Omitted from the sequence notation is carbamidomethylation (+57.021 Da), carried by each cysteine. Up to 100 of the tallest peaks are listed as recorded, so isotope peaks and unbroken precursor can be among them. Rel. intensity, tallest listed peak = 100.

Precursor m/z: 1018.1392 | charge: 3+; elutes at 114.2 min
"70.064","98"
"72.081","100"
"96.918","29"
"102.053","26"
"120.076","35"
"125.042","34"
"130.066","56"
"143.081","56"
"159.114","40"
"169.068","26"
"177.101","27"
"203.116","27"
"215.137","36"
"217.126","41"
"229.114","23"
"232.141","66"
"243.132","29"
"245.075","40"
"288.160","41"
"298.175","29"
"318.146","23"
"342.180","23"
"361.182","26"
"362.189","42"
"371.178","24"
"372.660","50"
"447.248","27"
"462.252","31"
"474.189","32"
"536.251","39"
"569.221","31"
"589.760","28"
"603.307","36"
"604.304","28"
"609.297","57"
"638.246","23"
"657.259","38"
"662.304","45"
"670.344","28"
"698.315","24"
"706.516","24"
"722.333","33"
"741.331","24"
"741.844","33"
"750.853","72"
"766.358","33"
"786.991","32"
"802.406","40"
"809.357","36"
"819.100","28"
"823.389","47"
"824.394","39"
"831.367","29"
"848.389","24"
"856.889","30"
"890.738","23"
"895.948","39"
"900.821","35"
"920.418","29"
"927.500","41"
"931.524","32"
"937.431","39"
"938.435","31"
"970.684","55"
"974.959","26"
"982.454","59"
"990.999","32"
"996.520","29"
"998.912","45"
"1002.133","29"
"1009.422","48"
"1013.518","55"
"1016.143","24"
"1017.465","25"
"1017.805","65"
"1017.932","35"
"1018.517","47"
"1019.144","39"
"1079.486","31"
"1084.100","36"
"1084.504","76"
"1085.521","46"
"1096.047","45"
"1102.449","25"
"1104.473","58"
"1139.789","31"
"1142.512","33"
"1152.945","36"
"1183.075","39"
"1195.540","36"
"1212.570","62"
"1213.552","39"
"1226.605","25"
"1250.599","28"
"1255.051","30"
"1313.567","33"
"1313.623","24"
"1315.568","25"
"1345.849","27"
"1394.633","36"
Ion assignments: 72.081 imm. V | 102.053 imm. E | 177.101 a2 | 232.141 y2 | 361.182 y3 | 603.307 y5 | 609.297 b6 | 662.304 y11-17^2+ | 722.333 b7-18 | 741.844 y13^2+ | 766.358 y6 | 809.357 b8-18 | 823.389 y7 | 824.394 y7 iso1 | 920.418 y8-17 | 937.431 y8 | 938.435 y8 iso1 | 1084.504 y9 | 1142.512 b11 | 1195.540 y10-17 | 1212.570 y10 | 1213.552 y22-18^2+ | 1313.623 y24-18^2+ | 1394.633 y12-17
Peptide: GFGFVTMSSIDEVEAAAQQFNGYELEGR (90%)
PTMs: none | Chemical formula: C134H198N34O46S | Monoisotopic mass: 3051.3920 Da | Error: +1.2 ppm | Explained intensity: 27% | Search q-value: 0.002 | Precursor neutral mass: 3051.396 Da | Residues the ladder does not order: G1-T6, M7-D11, E12-A15, A16-Q18, E24-L25, G27-R28

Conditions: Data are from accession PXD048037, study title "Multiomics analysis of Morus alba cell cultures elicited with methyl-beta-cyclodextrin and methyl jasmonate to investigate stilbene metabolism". This one is from Morus alba. The sample: material: suspension culture cells; extract: total protein, phenol extraction, tryptic digest. The proteins underwent trypsin digestion. Instrument used: 6550 iFunnel Q-TOF LC/MS. Fragmentation used: CID.